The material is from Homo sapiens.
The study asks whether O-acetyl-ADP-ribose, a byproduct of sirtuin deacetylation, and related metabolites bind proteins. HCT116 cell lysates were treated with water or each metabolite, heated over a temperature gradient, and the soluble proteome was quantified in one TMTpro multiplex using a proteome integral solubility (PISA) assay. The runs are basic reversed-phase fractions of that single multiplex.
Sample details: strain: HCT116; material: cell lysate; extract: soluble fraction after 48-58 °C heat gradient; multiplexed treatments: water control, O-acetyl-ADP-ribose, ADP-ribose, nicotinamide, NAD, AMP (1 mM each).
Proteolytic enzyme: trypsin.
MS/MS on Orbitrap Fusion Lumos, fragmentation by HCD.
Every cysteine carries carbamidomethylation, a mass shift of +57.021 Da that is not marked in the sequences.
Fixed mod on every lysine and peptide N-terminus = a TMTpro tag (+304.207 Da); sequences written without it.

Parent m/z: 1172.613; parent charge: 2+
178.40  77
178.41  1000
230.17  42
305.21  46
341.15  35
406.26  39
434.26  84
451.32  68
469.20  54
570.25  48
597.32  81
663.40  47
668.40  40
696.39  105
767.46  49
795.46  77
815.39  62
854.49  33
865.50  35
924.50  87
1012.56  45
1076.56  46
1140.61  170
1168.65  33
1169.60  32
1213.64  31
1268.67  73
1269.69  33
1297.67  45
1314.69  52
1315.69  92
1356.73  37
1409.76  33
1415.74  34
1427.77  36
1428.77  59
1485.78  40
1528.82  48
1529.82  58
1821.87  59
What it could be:
#1 EYVVESTGVFTTM[Oxidation]EK, 99%
Formula: C92[13C]14H168N18[15N]4O34S
Matched intensity: 43%
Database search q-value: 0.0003
Protein's organism: Homo sapiens
Residues the ladder does not order: S6-G8, T11-E14
Assigned peaks: 305.21 [cleaved tag], 406.26 [a1], 434.26 [b1], 451.32 [y1], 597.32 [b2], 663.40 [y3-CH4SO], 668.40 [a3], 696.39 [b3], 767.46 [a4], 795.46 [b4], 865.50 [y5-CH4SO], 924.50 [b5], 1012.56 [y6-CH4SO], 1076.56 [y6], 1140.61 [p-CH4SO(2+)], 1168.65 [y8-CH4SO], 1169.60 [b8], 1268.67 [b9], 1315.69 [y9-H2O], 1356.73 [y10-CH4SO], 1415.74 [b10], 1485.78 [y11-CH4SO]